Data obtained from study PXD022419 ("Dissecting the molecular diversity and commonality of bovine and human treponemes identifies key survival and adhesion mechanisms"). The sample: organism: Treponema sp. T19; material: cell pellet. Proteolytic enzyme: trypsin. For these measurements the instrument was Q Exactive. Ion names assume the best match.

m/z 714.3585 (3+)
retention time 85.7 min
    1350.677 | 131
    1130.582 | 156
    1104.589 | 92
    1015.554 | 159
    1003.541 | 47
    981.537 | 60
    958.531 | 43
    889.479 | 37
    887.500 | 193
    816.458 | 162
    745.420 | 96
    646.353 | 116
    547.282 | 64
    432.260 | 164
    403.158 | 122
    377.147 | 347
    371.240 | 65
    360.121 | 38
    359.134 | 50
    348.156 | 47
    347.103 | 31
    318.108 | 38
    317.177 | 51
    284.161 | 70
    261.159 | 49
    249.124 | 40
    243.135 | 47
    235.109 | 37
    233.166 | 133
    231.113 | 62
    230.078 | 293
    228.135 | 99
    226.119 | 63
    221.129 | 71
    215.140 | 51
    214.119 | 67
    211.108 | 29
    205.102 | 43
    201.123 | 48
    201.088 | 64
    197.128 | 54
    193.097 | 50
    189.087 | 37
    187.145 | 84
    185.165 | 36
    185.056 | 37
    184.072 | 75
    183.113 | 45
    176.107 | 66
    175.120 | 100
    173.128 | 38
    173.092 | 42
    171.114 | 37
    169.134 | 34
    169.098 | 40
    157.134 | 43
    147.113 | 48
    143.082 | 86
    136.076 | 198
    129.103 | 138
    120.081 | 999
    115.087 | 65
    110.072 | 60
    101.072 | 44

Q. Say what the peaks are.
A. {"y1": 175.120, "y3": 432.260, "y4": 547.282, "y5": 646.353, "y6": 745.420, "y7": 816.458, "y8": 887.500, "y9": 958.531, "y10": 1015.554, "y11": 1130.582, "y13": 1350.677, "b2": 230.078, "b3": 377.147, "b3-H2O": 359.134, "b3-NH3": 360.121, "internal-AA-CO": 115.087, "internal-AA": 143.082, "internal-IG": 171.114, "internal-IS-CO": 173.128, "internal-IS-H2O": 183.113, "internal-TI-CO": 187.145, "internal-ST": 189.087, "internal-TI-H2O": 197.128, "internal-IS": 201.123, "internal-AAA": 214.119, "internal-TI": 215.140, "internal-FI-CO": 233.166, "internal-FI": 261.159, "immonium F": 120.081, "immonium Y": 136.076}

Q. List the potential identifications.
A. NDFISTIGYDGAAAVVDKER
Estimated probability: 0.99
Alternatives: none found

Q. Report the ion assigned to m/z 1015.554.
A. Identity of m/z 1015.554: y10 - the last 10 residues (GAAAVVDKER), charge 1+.

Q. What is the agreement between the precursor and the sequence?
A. The error is +4.7 ppm, given a calculated m/z of 714.3552.